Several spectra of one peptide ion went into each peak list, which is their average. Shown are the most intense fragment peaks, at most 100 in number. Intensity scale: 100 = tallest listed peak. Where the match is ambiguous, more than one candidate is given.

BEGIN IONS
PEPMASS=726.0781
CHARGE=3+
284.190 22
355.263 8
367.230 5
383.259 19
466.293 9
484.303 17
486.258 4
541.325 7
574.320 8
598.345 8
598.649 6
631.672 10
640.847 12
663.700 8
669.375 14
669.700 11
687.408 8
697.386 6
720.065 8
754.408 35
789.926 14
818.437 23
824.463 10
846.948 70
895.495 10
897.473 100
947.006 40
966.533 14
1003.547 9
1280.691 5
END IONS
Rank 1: VAIVTGGAGGIGSAVAAHLASLGAR 0.99
Mods: none
Calculated mass: 2175.2124 Da
Bond coverage: 14 of 24
Peak labels: b3 (284.190) | a4 (355.263) | b4 (383.259) | b5-H2O (466.293) | b5 (484.303) | y5-NH3 (486.258) | b6 (541.325) | y6 (574.320) | b7 (598.345) | y22+++ (631.672) | y14++ (640.847) | b8 (669.375) | y7 (687.408) | y15++ (697.386) | precursor-H2O+++ (720.065) | y17++ (754.408) | y18++ (789.926) | y19++ (818.437) | y8 (824.463) | y20++ (846.948) | y9 (895.495) | y21++ (897.473) | y22++ (947.006) | y10 (966.533) | y23++ (1003.547) | y14 (1280.691)

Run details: Material from Zea mays was analysed. Fragmentation was done with CID.